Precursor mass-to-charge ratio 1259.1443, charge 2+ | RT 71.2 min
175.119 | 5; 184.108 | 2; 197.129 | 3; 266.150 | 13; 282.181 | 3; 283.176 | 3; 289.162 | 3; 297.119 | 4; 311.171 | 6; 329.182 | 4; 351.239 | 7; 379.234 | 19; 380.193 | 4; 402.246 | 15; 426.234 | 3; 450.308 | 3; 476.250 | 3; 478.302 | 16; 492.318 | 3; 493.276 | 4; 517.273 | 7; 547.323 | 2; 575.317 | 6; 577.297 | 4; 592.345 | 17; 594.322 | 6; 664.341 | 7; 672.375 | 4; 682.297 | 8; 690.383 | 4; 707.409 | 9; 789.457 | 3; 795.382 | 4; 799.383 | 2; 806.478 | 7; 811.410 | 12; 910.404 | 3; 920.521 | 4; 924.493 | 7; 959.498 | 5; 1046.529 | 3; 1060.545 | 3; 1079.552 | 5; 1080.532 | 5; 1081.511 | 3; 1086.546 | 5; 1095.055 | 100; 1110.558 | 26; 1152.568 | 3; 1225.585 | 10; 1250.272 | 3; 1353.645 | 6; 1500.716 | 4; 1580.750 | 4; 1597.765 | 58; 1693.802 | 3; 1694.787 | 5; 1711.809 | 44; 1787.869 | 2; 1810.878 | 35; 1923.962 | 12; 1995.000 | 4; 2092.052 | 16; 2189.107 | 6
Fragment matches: y19^2+ = 1095.055; y13 = 1597.765; y14 = 1711.809; y15 = 1810.878; y9 = 1110.558; int(PPAI) = 379.234; int(PPAIVN) = 592.345; y18 = 2092.052; int(PPAIV) = 478.302; y3 = 402.246; int(PPA) = 266.150; y16 = 1923.962; y6 = 811.410; y10 = 1225.585; b7 = 707.409; y7 = 924.493; y4 = 517.273; b8 = 806.478; y5 = 664.341; b3-H2O = 311.171; b6 = 594.322; y11 = 1353.645; y19 = 2189.107; y14-NH3 = 1694.787; y19-NH3^2+ = 1086.546; y1 = 175.119; b7-NH3 = 690.383; y12 = 1500.716; y17 = 1995.000; b9 = 920.521; int(NPPA) = 380.193; b3 = 329.182; b6-NH3 = 577.297; y13-NH3 = 1580.750; b4 = 426.234; y18^2+ = 1046.529; y2 = 289.162; b2-H2O = 197.129; y14-H2O = 1693.802; int(PAI) = 282.181; b8-NH3 = 789.457; y13^2+ = 799.383
Proposed peptide: ITNPPAIVNPFQDGEIFFDLNR, probability 0.99
Modifications: none | Error: +1.6 ppm | Share of listed intensity explained: 86% | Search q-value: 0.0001 | From protein: General secretion pathway protein D (gspD, P74189) | Residues: 485-506 | Taxon: Synechocystis sp. | Residues whose order the peaks leave open: I1-N3, G14-E15

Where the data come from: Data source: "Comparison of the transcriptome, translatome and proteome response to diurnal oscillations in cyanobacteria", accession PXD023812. The sample derives from Synechocystis sp. PCC 6803 substr. GT-I. Experimental condition: strain: PCC 6803 substrain GT-I; material: cells; medium: BG-11; setting: turbidostat photobioreactor, artificial day-night light regime, 7% CO2. Digested with trypsin. MS2 spectra: HCD, acquired on Q Exactive HF.